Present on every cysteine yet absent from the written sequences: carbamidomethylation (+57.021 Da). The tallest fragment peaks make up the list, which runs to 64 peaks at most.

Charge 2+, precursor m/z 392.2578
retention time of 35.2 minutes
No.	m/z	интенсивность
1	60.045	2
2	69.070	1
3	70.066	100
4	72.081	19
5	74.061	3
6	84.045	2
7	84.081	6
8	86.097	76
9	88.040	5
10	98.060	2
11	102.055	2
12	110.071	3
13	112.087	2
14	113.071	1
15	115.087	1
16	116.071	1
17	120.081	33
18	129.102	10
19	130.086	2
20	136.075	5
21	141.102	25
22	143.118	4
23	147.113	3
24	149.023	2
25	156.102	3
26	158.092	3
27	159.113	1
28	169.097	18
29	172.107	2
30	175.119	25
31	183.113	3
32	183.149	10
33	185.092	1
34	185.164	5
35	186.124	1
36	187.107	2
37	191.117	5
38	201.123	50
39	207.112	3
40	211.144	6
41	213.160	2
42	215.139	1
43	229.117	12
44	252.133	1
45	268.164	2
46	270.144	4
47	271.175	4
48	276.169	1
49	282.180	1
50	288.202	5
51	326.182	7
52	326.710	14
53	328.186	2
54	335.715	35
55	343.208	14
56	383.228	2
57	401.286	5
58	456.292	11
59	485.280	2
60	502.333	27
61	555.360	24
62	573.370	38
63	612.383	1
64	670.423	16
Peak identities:
| m/z | ion |
|---|---|
| 175.12 | y1 +R |
| 288.20 | y2 +L |
| 401.29 | y3 +L |
| 502.33 | y4 +T |
| 573.37 | y5 +A |
| 670.42 | y6 +P |
| 335.72 | y6^2 |
| 211.14 | b2 +LP |
| 282.18 | b3 +A |
| 383.23 | b4 +T |
| 158.09 | y1-NH3 |
| 271.18 | y2-NH3 |
| 555.36 | y5-H2O |
| 326.71 | y6-H2O^2 |
| 183.15 | a2 |
| 141.10 | internal PA-CO |
| 169.10 | internal PA |
| 215.14 | internal TL |
| 252.13 | internal PAT-H2O |
| 270.14 | internal PAT |
| 70.07 | imm P |
| 74.06 | imm T |
| 86.10 | imm L/I |
| 112.09 | imm R-NH3 |
Matches:
1. LPATLLR - confident
Formula: C36H66N10O9
Calculated mass: 782.5014 Da
Error: -0.5 ppm
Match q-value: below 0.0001
Organism: Phaeodactylum tricornutum
Measured neutral mass: 782.501 Da
Residues the ladder does not order: none

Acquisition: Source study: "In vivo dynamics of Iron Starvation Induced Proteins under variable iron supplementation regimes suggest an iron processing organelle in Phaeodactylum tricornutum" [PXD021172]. The sample was obtained from Phaeodactylum tricornutum. The sample: material: cells. Digest: trypsin. Tandem mass spectra were obtained on Q Exactive Plus.